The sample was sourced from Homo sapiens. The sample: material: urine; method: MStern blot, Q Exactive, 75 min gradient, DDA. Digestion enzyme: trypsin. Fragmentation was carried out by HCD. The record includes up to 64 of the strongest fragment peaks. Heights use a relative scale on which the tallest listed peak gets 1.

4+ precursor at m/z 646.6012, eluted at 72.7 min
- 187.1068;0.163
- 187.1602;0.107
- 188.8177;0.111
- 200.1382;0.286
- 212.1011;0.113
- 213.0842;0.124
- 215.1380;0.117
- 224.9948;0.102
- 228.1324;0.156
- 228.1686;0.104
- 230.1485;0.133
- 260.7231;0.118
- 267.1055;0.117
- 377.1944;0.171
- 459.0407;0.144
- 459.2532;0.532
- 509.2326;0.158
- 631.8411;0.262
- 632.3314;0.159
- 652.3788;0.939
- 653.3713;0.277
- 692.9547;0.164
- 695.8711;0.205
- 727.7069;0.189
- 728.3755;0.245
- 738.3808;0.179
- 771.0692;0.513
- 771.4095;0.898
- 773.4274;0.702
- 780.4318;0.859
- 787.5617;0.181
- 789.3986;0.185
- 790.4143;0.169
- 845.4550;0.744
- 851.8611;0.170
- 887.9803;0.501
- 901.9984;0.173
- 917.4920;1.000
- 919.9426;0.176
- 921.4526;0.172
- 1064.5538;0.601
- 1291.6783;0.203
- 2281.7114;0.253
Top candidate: (+43.01)-TKLEEHLEGIVNIFHQYSVRK, strong
PTMs: carbamylation on the N-terminus; Theoretical neutral mass: 2582.3605 Da; Cleavages seen: 9 of 20; Source protein: Protein S100-A12 (S100A12, P80511); Residues: 2-22; Taxon: Homo sapiens
Ions assigned: 652.3788 is y5, 780.4318 is y6 +Q, 917.4920 is y7 +H, 459.2532 is y7^2, 1064.5538 is y8 +F, 1291.6783 is y10 +NI, 695.8711 is y11^2 +V, 845.4550 is y14^2 +EGI, 901.9984 is y15^2 +L, 771.0692 is y19^3, 187.1068 is int SV, 200.1382 is int NI-CO, 228.1324 is int NI, 267.1055 is int EH, 509.2326 is int LEEH, 771.4095 is y19^3+i